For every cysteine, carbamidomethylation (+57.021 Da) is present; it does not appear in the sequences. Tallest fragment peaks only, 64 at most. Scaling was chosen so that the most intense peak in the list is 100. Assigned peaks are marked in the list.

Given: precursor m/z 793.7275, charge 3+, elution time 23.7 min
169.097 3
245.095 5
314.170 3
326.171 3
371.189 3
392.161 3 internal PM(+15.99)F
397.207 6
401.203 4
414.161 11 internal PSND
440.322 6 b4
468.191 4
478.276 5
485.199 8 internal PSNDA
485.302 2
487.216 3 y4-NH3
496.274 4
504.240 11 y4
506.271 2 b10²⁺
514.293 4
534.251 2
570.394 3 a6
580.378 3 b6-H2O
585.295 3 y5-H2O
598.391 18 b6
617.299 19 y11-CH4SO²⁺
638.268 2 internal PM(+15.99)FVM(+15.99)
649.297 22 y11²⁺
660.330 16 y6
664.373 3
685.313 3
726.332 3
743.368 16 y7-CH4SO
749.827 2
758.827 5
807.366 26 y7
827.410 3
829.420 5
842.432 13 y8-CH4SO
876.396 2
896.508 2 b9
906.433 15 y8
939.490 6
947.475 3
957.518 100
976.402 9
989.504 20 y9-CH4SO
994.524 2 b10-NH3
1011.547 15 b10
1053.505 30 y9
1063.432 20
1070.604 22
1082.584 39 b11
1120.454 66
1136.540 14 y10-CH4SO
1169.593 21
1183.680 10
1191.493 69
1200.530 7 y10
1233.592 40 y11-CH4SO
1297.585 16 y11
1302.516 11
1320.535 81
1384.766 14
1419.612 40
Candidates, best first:
1) KVVISAPSNDAPM(+15.99)FVM(+15.99)GVNNEK [99%]
Chemical formula: C102H167N27O34S2 | Monoisotopic mass: 2378.1610 Da | Intensity explained: 41% | Bond coverage: 11 of 21 | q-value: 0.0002 | Order not shown by the fragments: K1-I4, S5-A6, P7-N9, G17-V18, N19-K22

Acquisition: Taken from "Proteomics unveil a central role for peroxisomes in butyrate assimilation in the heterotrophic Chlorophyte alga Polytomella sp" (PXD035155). Material from Polytomella sp. SAG 198.80 was analysed. Conditions of this sample: strain: SAG 198.80; material: cells; medium: HBP medium with butyrate (1 gC/L); time: exponential growth phase. Peptides were generated by digestion with trypsin. Spectrometer: Q Exactive HF.